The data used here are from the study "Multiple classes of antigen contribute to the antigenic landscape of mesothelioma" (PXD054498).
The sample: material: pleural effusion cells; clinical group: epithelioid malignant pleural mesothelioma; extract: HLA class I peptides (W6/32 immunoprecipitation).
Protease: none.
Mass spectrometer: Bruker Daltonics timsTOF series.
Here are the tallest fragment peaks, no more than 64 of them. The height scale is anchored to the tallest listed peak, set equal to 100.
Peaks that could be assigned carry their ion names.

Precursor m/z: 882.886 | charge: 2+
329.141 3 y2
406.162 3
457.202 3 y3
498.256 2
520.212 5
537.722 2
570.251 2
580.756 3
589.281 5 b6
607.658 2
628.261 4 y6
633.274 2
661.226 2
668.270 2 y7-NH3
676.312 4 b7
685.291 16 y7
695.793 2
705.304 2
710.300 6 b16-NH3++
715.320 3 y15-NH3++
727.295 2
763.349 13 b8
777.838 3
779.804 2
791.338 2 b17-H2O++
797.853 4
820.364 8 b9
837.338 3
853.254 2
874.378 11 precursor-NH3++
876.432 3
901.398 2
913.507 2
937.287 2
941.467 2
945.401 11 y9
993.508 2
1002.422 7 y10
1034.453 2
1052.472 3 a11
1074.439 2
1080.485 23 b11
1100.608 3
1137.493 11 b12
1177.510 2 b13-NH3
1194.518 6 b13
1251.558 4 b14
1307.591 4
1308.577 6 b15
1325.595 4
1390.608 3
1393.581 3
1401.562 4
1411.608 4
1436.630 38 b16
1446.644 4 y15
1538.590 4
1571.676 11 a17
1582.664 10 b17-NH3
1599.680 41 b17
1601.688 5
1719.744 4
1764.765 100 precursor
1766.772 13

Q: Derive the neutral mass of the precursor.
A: Result 1763.757 Da; calc: (m/z − 1.00728) × 2.

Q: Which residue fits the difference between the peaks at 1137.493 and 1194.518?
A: The residue mass of glycine (G) is 57.021, which matches the gap of 57.025.

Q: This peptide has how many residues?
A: The peptide is 18 residues long.

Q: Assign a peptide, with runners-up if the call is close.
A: GNFGGRSSGPYGGGGQYF
Certainty: very high
Other contenders: none

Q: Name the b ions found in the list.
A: b6, b7, b8, b9, b11, b12, b13, b14, b15, b16 and b17.

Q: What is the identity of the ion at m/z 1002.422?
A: What appears at m/z 1002.422 is y10, namely the last 10 residues (GPYGGGGQYF), charge 1+.